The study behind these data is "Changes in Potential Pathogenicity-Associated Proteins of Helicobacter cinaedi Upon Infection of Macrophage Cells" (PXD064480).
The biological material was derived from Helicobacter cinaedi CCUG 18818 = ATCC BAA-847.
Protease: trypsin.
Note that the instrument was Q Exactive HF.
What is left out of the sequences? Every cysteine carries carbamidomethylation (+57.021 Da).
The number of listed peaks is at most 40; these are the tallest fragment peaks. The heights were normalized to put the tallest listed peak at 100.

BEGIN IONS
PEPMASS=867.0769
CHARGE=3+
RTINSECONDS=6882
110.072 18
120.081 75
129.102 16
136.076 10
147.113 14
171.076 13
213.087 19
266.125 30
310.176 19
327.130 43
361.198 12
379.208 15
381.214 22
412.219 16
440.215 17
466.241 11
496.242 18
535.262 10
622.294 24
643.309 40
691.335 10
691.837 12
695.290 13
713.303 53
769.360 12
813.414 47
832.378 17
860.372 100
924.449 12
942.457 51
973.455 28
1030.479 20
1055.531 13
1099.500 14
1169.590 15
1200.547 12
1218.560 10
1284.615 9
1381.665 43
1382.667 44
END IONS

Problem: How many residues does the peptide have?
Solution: The peptide has 23 residues.

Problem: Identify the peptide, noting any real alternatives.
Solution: HQLSSCFIGSTPDNIEGIFDAYK
Confidence: 0.99

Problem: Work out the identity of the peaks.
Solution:
* 110.072 = immonium H
* 120.081 = immonium F
* 129.102 = y1-H2O
* 136.076 = immonium Y
* 147.113 = y1
* 213.087 = int PD
* 266.125 = b2
* 310.176 = y2
* 327.130 = int PDN
* 361.198 = b3-H2O
* 379.208 = b3
* 381.214 = y3
* 440.215 = int PDNI
* 466.241 = b4
* 496.242 = y4
* 535.262 = b5-H2O
* 643.309 = y5
* 691.335 = y12²⁺
* 691.837 = y12²⁺ M+1
* 695.290 = b6-H2O
* 713.303 = b6
* 813.414 = y7
* 832.378 = a7
* 860.372 = b7
* 924.449 = y8-H2O
* 942.457 = y8
* 973.455 = b8
* 1030.479 = b9
* 1099.500 = b10-H2O
* 1169.590 = y10
* 1200.547 = b11-H2O
* 1218.560 = b11
* 1284.615 = y11
* 1381.665 = y12
* 1382.667 = y12 M+1